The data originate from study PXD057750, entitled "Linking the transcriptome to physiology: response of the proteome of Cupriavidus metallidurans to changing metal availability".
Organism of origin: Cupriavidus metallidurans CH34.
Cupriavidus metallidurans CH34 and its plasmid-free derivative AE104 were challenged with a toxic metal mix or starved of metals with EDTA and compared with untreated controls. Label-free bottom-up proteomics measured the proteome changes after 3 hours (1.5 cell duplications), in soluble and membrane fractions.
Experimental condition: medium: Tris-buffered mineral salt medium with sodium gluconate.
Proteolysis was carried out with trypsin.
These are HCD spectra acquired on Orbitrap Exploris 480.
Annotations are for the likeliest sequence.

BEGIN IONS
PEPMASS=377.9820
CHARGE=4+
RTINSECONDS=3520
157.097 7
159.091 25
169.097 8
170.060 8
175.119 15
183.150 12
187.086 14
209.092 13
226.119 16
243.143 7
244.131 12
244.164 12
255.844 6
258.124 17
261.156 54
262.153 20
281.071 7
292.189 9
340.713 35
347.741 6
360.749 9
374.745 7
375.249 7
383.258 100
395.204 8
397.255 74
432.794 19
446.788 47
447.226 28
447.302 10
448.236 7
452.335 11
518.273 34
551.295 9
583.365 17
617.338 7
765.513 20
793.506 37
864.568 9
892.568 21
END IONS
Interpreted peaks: 159.091 [imm. W], 243.143 [y(2)-H2O], 244.131 [y(2)-NH3], 258.124 [AW internal], 261.156 [y(2)], 292.189 [b(5) 2+], 340.713 [b(6) 2+], 397.255 [b(7) 2+], 446.788 [b(8) 2+], 447.226 [y(3)], 518.273 [y(4)], 583.365 [b(5)], 617.338 [y(5)], 793.506 [b(7)], 892.568 [b(8)]
Peptide call: AGK[Carbamidomethyl]LRPIVVAWNK [low] / [Carbamidomethyl]-AGKLRPIVVAWNK [very low]